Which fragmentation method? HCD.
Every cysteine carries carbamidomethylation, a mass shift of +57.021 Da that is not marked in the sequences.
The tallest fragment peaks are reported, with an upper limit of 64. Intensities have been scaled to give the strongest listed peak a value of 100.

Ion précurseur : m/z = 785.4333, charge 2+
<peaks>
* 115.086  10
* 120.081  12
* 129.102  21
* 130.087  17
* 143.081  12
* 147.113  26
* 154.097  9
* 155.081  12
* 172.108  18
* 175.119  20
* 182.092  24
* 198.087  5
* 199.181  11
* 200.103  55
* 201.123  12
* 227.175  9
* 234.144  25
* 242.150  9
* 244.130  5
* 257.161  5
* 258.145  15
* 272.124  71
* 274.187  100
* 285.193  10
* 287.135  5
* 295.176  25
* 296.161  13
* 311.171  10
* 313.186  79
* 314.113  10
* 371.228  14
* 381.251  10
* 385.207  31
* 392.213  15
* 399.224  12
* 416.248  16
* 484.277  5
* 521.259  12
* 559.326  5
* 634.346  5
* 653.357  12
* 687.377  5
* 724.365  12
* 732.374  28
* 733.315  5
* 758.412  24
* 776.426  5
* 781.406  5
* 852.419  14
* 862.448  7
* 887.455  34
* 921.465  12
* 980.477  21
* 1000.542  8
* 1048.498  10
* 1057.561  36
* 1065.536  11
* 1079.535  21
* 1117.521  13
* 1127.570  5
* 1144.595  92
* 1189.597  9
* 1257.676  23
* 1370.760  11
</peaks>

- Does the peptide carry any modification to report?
  No modifications to list.

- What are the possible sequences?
  1. QALISGIEAQLGDVR (confidence 0.99)

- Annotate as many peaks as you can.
  175.12: y1
274.19: y2
687.38: y6
758.41: y7
887.46: y8
1000.54: y9
1057.56: y10
1144.60: y11
1257.68: y12
1370.76: y13
200.10: b2
313.19: b3
257.16: y2-NH3
1127.57: y11-NH3
182.09: b2-H2O
295.18: b3-H2O
296.16: b3-NH3
172.11: a2
285.19: a3
776.43: prec-H2O++
199.18: int LI-CO
201.12: int IS
227.18: int LI
242.15: int QL
258.15: int ISG
272.12: int GDV
371.23: int LISG
385.21: int LGDV

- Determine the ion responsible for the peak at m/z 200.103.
  m/z 200.103 is labelled b2, which refers to the first 2 residues (QA), charge 1+.

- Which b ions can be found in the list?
  b2 and b3.